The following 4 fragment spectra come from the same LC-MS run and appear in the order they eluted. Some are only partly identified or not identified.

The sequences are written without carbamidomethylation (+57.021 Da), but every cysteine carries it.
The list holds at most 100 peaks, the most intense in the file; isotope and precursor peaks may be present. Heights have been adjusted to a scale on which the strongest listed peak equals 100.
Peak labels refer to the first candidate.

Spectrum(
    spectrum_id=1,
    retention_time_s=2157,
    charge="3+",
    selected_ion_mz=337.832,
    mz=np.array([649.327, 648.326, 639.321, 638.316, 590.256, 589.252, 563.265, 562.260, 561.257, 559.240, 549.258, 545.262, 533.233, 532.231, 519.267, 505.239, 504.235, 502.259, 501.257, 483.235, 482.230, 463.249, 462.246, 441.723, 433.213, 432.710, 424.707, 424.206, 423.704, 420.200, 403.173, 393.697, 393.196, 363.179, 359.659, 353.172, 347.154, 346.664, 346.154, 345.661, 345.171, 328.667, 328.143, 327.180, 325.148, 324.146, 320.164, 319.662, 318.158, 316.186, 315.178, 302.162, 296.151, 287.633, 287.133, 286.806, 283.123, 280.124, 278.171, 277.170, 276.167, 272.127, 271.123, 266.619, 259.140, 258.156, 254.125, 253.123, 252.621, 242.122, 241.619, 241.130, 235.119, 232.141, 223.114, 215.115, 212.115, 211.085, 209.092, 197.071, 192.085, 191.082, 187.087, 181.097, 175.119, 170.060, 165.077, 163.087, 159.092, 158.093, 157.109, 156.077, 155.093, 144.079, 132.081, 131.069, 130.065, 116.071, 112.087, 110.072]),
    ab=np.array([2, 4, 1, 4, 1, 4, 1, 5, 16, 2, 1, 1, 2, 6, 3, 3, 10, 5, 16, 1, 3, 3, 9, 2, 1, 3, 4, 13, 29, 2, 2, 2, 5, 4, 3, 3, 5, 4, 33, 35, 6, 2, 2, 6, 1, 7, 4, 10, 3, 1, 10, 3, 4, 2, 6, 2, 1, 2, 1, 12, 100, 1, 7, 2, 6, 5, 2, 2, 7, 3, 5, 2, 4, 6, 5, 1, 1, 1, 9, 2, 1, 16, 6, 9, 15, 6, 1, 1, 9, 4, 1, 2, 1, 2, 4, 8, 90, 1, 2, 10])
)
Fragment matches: {"175.119": "y1 +R", "276.167": "y2 +T", "462.246": "y3 +W", "648.326": "y4 +W", "393.196": "y5^2 +H", "441.723": "y6^2 +P", "157.109": "y1-H2O", "158.093": "y1-NH3", "258.156": "y2-H2O", "259.140": "y2-NH3", "223.114": "y3-NH3^2", "209.092": "b2-H2O", "346.154": "b3-H2O", "532.231": "b4-H2O", "266.619": "b4-H2O^2", "359.659": "b5-H2O^2", "110.072": "Imm-H", "112.087": "Imm-R-NH3", "159.092": "Imm-W", "277.170": "y2 iso1", "278.171": "y2 iso2", "347.154": "b3-H2O iso1", "393.697": "y5^2 iso1", "463.249": "y3 iso1", "533.233": "b4-H2O iso1", "649.327": "y4 iso1"}
Call: EPHWWTR
Conf.: very strong, 99%

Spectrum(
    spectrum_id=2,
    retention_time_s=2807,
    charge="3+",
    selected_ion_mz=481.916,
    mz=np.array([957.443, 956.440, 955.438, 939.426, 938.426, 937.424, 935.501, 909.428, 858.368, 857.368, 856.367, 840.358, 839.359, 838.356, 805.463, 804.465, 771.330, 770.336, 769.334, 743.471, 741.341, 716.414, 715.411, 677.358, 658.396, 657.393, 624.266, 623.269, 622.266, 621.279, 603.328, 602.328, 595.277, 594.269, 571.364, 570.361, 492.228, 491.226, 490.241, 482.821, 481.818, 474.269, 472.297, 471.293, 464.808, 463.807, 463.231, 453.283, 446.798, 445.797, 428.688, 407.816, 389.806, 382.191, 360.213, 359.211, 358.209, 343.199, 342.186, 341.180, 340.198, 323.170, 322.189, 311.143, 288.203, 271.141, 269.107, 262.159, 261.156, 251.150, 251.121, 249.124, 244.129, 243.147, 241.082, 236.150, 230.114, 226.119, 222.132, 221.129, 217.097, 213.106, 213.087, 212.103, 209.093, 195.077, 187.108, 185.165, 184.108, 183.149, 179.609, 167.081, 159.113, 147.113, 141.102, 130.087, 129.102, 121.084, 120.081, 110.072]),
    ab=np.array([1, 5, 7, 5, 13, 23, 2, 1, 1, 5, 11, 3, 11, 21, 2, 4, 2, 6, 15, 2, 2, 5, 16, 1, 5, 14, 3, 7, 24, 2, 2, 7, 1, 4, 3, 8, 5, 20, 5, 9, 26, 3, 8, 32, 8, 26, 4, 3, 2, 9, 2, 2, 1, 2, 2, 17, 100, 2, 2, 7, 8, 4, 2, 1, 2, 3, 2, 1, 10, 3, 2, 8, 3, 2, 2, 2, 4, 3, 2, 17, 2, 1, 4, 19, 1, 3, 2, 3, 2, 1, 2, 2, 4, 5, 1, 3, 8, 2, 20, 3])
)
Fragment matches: {"147.113": "y1 +K", "261.156": "y2 +N", "358.209": "y3 +P", "179.609": "y3^2", "471.293": "y4 +I", "236.150": "y4^2", "570.361": "y5 +V", "657.393": "y6 +S", "804.465": "y7 +F", "935.501": "y8 +M", "129.102": "y1-H2O", "130.087": "y1-NH3", "243.147": "y2-H2O", "244.129": "y2-NH3", "340.198": "y3-H2O", "341.180": "y3-NH3", "453.283": "y4-H2O", "241.082": "b2-H2O", "491.226": "b4-H2O", "622.266": "b5-H2O", "769.334": "b6-H2O", "856.367": "b7-H2O", "428.688": "b7-H2O^2", "955.438": "b8-H2O", "159.113": "SV-CO internal", "184.108": "PN-CO internal", "187.108": "SV internal", "212.103": "PN internal", "251.150": "LH internal", "269.107": "HM internal", "382.191": "LHM internal", "110.072": "Imm-H", "120.081": "Imm-F", "121.084": "Imm-F iso1", "213.106": "PN internal iso1", "262.159": "y2 iso1", "342.186": "y3-NH3 iso1", "359.211": "y3 iso1", "360.213": "y3 iso2", "472.297": "y4 iso1", "492.228": "b4-H2O iso1", "571.364": "y5 iso1", "623.269": "b5-H2O iso1", "658.396": "y6 iso1", "770.336": "b6-H2O iso1", "805.463": "y7 iso1", "857.368": "b7-H2O iso1", "858.368": "b7-H2O iso2", "956.440": "b8-H2O iso1", "957.443": "b8-H2O iso2"}
Call: Q(+0.98)ELHMFSVIPNK
Conf.: very strong, 98%

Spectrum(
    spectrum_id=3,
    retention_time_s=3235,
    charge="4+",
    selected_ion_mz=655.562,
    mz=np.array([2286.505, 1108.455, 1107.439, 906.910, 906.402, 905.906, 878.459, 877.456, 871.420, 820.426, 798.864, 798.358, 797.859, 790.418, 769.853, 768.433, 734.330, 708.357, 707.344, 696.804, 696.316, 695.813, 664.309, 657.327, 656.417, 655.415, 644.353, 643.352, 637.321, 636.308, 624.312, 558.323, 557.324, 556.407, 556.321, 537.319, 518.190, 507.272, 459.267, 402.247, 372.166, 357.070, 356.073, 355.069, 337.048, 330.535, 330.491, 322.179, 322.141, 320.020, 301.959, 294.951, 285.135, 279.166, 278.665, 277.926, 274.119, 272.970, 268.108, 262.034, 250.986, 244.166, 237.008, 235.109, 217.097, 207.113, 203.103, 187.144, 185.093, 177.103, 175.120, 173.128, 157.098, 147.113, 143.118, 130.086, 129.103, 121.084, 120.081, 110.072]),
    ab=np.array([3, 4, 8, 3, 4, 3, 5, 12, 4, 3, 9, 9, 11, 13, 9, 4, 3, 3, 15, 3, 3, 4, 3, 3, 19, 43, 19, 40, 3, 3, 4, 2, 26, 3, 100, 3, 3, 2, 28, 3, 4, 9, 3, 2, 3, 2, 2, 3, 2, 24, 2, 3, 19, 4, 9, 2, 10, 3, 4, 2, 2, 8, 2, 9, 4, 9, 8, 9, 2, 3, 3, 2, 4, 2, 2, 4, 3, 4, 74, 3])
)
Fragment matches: {"175.120": "y1 +R", "402.247": "y4 +GGI", "459.267": "y5 +G", "556.321": "y6 +P", "278.665": "y6^2", "643.352": "y7 +S", "322.179": "y7^2", "790.418": "y8 +F", "877.456": "y9 +S", "285.135": "b2 +FH", "372.166": "b3 +S", "734.330": "b6 +PQH", "695.813": "b12^2", "797.859": "b14^2 +FG", "905.906": "b16-H2O^2", "906.402": "b16-NH3^2", "157.098": "SP-CO internal", "185.093": "SP internal", "207.113": "FS-CO internal", "217.097": "FS-H2O internal", "235.109": "FS internal", "322.141": "SFS internal", "110.072": "Imm-H", "120.081": "Imm-F", "121.084": "Imm-F iso1", "279.166": "y6^2 iso1", "557.324": "y6 iso1", "558.323": "y6 iso2", "644.353": "y7 iso1", "696.316": "b12^2 iso1", "798.358": "b14^2 iso1", "798.864": "b14^2 iso2", "878.459": "y9 iso1", "906.910": "b16-NH3^2 iso1"}
Call: FHSPQHPPEEFGFGFSFSPGGGIR as its M+1 isotope
Conf.: strong, 90%

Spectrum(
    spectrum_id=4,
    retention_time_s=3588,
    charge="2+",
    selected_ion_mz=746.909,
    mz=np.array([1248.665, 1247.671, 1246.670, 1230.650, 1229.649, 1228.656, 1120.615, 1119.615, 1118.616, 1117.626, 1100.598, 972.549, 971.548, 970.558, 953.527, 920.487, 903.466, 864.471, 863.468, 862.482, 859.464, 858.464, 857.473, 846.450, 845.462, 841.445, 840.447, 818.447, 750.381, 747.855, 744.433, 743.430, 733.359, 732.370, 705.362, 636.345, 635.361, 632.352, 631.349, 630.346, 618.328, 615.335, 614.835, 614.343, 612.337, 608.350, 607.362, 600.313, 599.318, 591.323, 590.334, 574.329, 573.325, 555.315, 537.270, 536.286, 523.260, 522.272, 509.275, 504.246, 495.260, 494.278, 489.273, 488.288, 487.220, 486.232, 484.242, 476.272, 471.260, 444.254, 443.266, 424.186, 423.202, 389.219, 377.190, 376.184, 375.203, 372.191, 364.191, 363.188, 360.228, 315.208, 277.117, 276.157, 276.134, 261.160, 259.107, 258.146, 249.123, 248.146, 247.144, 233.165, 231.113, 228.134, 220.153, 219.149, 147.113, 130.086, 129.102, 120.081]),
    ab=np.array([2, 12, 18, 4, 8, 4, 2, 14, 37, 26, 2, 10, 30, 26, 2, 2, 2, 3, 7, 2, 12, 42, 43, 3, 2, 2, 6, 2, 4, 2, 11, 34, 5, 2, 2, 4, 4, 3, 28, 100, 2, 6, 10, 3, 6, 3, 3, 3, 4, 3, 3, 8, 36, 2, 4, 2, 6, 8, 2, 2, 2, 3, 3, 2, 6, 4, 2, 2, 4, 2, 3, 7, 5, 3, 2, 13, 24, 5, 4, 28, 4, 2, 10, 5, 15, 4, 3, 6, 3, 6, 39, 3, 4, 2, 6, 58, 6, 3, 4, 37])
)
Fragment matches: {"147.113": "y1 +K", "276.157": "y2 +E", "363.188": "y3 +S", "476.272": "y4 +L", "573.325": "y5 +P", "630.346": "y6 +G", "743.430": "y7 +L", "857.473": "y8 +N", "970.558": "y9 +L", "1117.626": "y10 +F", "1246.670": "y11 +Q(+0.98)", "247.144": "b2 +VF", "376.184": "b3 +Q(+0.98)", "523.260": "b4 +F", "636.345": "b5 +L", "750.381": "b6 +N", "863.468": "b7 +L", "920.487": "b8 +G", "129.102": "y1-H2O", "130.086": "y1-NH3", "258.146": "y2-H2O", "555.315": "y5-H2O", "612.337": "y6-H2O", "840.447": "y8-NH3", "953.527": "y9-NH3", "1100.598": "y10-NH3", "1228.656": "y11-H2O", "1229.649": "y11-NH3", "614.835": "y11-H2O^2", "618.328": "b5-H2O", "732.370": "b6-H2O", "733.359": "b6-NH3", "845.462": "b7-H2O", "903.466": "b8-NH3", "219.149": "a2", "495.260": "a4", "228.134": "LN internal", "233.165": "FL-CO internal", "249.123": "FQ(+0.98)-CO internal", "261.160": "FL internal", "277.117": "FQ(+0.98) internal", "375.203": "FLN internal", "424.186": "FQ(+0.98)F internal", "488.288": "FLNL internal", "504.246": "Q(+0.98)FLN internal", "537.270": "FQ(+0.98)FL internal", "120.081": "Imm-F", "220.153": "a2 iso1", "248.146": "b2 iso1", "364.191": "y3 iso1", "377.190": "b3 iso1", "574.329": "y5 iso1", "615.335": "y11-H2O^2 iso1", "631.349": "y6 iso1", "632.352": "y6 iso2", "744.433": "y7 iso1", "841.445": "y8-NH3 iso1", "864.471": "b7 iso1", "1230.650": "y11-NH3 iso1", "1247.671": "y11 iso1", "1248.665": "y11 iso2"}
Call: VFQ(+0.98)FLNLGPLSEK
Conf.: weak, 55%
Close rivals: VFQFLN(+0.98)LGPLSEK - weak, 45%
The fragments leave the site open.

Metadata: Taxon: Homo sapiens. Cleaved with trypsin. Frag. method: HCD.